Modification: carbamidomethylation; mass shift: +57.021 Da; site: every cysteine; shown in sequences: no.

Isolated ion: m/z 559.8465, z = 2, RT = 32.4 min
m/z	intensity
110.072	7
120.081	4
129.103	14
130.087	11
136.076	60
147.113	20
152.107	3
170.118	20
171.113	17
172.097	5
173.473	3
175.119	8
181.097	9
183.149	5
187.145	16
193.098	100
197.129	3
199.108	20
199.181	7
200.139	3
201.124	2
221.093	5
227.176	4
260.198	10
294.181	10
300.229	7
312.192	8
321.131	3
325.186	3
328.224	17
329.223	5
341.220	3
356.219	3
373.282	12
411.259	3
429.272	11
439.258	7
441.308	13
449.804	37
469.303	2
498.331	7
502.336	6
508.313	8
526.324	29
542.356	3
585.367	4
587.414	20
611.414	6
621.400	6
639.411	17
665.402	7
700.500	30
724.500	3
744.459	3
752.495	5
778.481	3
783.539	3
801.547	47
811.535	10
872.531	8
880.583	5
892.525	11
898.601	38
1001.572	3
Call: GYPTIK(+86.04)ILK
Probability: 90%
Elemental formula: C54H91N11O14; Calculated mass: 1117.6747 Da
Assignments:
* 147.11 = y1
* 260.20 = y2
* 373.28 = y3
* 587.41 = y4
* 700.50 = y5
* 801.55 = y6
* 898.60 = y7
* 449.80 = y7++
* 221.09 = b2
* 129.10 = y1-H2O
* 130.09 = y1-NH3
* 783.54 = y6-H2O
* 880.58 = y7-H2O
* 193.10 = a2
* 171.11 = PT-CO internal
* 181.10 = PT-H2O internal
* 199.11 = PT internal
* 199.18 = IL-CO internal
* 227.18 = IL internal
* 294.18 = PTI-H2O internal
* 300.23 = IK(+86.04)-CO internal
* 312.19 = PTI internal
* 328.22 = IK(+86.04) internal
* 411.26 = TIK(+86.04)-H2O internal
* 429.27 = TIK(+86.04) internal
* 441.31 = IK(+86.04)I internal
* 526.32 = PTIK(+86.04) internal
* 542.36 = TIK(+86.04)I internal
* 639.41 = PTIK(+86.04)I internal
* 752.50 = PTIK(+86.04)IL internal
* 136.08 = imm Y

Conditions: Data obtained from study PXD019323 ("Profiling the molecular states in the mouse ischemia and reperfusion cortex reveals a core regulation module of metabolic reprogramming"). Sample origin: Mus musculus. The enzyme used for digestion was trypsin. Peptides were fragmented with HCD and the spectra were recorded on Q Exactive Plus.